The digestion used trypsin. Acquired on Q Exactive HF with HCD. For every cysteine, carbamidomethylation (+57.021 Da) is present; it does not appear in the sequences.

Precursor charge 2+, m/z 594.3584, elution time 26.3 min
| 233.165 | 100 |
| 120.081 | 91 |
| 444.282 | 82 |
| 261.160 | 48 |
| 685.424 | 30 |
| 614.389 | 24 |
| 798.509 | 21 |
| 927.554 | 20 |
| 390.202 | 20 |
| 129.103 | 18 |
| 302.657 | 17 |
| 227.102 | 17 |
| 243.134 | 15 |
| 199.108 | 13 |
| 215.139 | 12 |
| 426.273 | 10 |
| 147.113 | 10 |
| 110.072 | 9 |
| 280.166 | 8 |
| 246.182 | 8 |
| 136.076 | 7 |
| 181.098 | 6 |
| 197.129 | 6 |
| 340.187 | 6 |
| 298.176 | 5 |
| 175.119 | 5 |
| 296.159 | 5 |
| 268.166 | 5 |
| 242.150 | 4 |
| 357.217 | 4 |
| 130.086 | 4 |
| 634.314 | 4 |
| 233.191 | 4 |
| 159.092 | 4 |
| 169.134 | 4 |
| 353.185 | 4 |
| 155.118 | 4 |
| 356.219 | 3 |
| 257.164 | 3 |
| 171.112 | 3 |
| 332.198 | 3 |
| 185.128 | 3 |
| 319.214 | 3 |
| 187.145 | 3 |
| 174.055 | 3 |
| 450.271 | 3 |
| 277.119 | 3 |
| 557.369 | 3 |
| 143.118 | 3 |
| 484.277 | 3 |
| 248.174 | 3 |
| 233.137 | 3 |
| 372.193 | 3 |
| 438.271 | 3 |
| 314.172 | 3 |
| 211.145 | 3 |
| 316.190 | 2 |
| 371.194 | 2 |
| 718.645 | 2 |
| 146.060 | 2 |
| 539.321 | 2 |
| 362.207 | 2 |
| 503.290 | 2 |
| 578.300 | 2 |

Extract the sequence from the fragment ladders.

Neutral mass 1186.702 Da (precursor m/z 594.3584, 2+).

y ions read from the C-terminal end; the starting point is water plus a proton (19.018):
y1 147.113: +128.095 = K
y2 246.182: +99.069 = V
y4 444.282: +198.100 = a gap that may be P + T (this step gives no order)
y5 557.369: +113.087 = L/I
y6 614.389: +57.020 = G
y7 685.424: +71.035 = A
y8 798.509: +113.085 = L/I
y9 927.554: +129.045 = E
Taking the last y ion from MH+ leaves 260.16 = a gap that may be F + L/I (this step gives no order)

In the b series, reading runs from the N-terminus and begins at a proton (1.007):
b2 261.160: +260.153 = a gap that may be F + L/I (this step gives no order)
b3 390.202: +129.042 = E
b4 503.290: +113.088 = L/I

Partial sequence: [260.153]ELAGL[198.100]VK. I and L are not distinguished.

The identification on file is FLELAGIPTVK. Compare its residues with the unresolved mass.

260.153 = FL (calculated 260.152)
198.100 = PT (calculated 198.100)
Calculated mass 1186.696 Da; observed 1186.702 Da.

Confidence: 0.99
Peak identities: 120.081 = immonium F, 129.103 = y1-H2O, 130.086 = y1-NH3, 143.118 = internal GI-CO, 147.113 = y1, 171.112 = internal GI, 181.098 = internal PT-H2O, 185.128 = internal LA, 199.108 = internal PT, 211.145 = internal IP, 215.139 = internal LE-CO, 233.165 = a2, 242.150 = internal LAG, 243.134 = internal LE, 246.182 = y2, 261.160 = b2, 268.166 = internal GIP, 280.166 = internal PTV-H2O, 296.159 = internal ELA-H2O, 298.176 = internal PTV, 314.172 = internal ELA, 356.219 = internal LEL, 362.207 = a3, 371.194 = internal ELAG, 372.193 = b3-H2O, 390.202 = b3, 426.273 = y4-H2O, 444.282 = y4, 503.290 = b4, 557.369 = y5, 614.389 = y6, 685.424 = y7, 798.509 = y8, 927.554 = y9